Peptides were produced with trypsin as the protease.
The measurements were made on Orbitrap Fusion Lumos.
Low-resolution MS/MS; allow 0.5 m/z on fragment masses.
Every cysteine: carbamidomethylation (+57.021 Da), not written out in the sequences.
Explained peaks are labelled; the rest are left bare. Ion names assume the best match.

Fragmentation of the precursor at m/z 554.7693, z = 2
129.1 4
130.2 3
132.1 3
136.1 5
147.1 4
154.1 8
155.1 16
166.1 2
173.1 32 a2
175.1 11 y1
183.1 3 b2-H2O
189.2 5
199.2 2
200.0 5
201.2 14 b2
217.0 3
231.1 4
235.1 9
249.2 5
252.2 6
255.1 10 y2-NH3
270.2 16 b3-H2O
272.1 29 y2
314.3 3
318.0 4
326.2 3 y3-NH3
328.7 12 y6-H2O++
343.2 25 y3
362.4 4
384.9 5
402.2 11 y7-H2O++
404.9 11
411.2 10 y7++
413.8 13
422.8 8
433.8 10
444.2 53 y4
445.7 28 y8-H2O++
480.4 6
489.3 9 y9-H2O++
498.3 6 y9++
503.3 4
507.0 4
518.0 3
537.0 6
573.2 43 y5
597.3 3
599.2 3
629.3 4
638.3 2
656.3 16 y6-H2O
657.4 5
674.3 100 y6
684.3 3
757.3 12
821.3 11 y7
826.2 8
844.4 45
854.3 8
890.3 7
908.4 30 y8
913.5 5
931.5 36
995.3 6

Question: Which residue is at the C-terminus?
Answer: Arginine (R)

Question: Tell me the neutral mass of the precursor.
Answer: Using (m/z − 1.00728) × 2, the mass is 1107.524 Da.

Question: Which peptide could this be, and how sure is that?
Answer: ISSM(ox)TETAPR, confident, 99%

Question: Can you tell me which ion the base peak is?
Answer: You are looking at y6 at m/z 674.3, which corresponds to the last 6 residues (TETAPR), charge 1+.

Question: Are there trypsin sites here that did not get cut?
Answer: None were missed.